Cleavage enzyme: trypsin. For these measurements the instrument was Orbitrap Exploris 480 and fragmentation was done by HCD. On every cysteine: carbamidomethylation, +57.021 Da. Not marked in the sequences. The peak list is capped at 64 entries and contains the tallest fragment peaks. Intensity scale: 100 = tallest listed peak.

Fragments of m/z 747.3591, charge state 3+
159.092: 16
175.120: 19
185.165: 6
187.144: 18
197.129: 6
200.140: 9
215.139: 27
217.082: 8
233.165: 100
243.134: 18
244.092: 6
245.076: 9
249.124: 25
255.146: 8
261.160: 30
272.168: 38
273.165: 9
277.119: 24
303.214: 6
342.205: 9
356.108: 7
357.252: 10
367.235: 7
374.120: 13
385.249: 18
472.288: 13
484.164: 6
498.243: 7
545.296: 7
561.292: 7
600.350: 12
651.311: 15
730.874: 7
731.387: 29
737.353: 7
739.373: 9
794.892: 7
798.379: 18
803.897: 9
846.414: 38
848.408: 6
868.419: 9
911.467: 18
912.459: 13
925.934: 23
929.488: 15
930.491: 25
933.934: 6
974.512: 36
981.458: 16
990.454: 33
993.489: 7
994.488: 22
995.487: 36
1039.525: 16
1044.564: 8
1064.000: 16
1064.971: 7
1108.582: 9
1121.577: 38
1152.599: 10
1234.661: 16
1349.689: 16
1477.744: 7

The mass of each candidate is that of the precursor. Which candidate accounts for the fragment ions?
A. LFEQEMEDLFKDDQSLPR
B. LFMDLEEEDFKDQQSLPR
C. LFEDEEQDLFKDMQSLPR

Choose C, LFEDEEQDLFKDMQSLPR.

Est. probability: 99%
Fragment annotation:
175.120  y1
217.082  int(ED-CO)
233.165  a2
244.092  int(QD)
245.076  int(ED)
249.124  int(FE-CO)
255.146  y2-NH3
261.160  b2
277.119  int(FE)
356.108  int(EDE-H2O)
374.120  int(EDE)
472.288  y4
561.292  y9²⁺
600.350  y5
731.387  y6
739.373  y12²⁺
794.892  y13-H2O²⁺
803.897  y13²⁺
846.414  y7
868.419  y14²⁺
925.934  y15²⁺
974.512  y8
981.458  y16-H2O²⁺
990.454  y16²⁺
1121.577  y9
1234.661  y10
1349.689  y11
1477.744  y12